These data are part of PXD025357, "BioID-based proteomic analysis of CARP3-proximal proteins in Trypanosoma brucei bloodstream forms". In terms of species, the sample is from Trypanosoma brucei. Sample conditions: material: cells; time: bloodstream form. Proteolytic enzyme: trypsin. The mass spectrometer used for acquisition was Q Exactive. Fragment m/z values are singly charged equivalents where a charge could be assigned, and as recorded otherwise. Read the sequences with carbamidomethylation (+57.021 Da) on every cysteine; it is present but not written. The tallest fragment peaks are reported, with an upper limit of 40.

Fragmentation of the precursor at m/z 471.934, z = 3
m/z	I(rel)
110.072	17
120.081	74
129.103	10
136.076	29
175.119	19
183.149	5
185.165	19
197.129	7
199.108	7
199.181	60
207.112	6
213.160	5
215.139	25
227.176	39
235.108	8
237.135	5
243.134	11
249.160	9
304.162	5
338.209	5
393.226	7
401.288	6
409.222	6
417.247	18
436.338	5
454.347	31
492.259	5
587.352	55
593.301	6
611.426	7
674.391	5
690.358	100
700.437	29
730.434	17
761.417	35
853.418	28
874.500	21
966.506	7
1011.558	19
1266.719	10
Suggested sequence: FGVVHISTGDLIR
Match probability: 99%
PTMs: none; Formula: C64H104N18O18; Calculated monoisotopic mass: 1412.7776 Da; Intensity explained: 28%; Bond coverage: 8 of 12; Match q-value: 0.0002; Source protein: Adenylate kinase, putative (Tb10.70.7330, Q38CF7)
Fragment annotation:
ion	m/z
imm(F)	120.081
y7	761.417
y8	874.500
y1	175.119
y9	1011.558
imm(H)	110.072
y12	1266.719
int GVVH	393.226
y3	401.288
y6	674.391
b3	304.162